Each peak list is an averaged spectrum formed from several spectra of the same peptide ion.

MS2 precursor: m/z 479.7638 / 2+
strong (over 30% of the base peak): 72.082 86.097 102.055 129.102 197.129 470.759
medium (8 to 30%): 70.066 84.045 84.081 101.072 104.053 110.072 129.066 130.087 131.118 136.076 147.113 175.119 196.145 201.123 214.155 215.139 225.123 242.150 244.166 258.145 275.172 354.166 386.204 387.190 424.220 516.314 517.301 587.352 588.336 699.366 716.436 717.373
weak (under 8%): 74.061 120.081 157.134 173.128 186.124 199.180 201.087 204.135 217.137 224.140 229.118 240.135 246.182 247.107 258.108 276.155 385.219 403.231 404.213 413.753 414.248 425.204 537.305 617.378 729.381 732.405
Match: QIEALQQ(deam)K
Assignment confidence: leaning, 75%
Close rivals: QIEALQ(deam)QK (doubtful, 20%)
Positional isomers that this scan does not fully resolve.
Species: Escherichia coli
Fragment ions, taking the likeliest candidate: 86.10 L/I immonium, 102.06 E immonium, 470.76 p-H2O^2, 129.10 y1-H2O, 147.11 y1, 84.08 K-NH3 immonium, 84.05 E-H2O immonium, 225.12 b2-NH3, 717.37 y6, 242.15 b2, 354.17 b3-NH3, 214.16 a2, 130.09 y1-NH3, 101.07 a1, 588.34 y5, 386.20 y3-H2O, 258.15 y2-H2O, 699.37 y6-H2O, 424.22 b4-H2O, 517.30 y4, 387.19 y3-NH3, 276.16 y2, 404.21 y3, 224.14 b2-H2O, 425.20 b4-NH3, 537.31 b5-H2O

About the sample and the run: The sample was obtained from Escherichia coli. The data were collected using HCD fragmentation.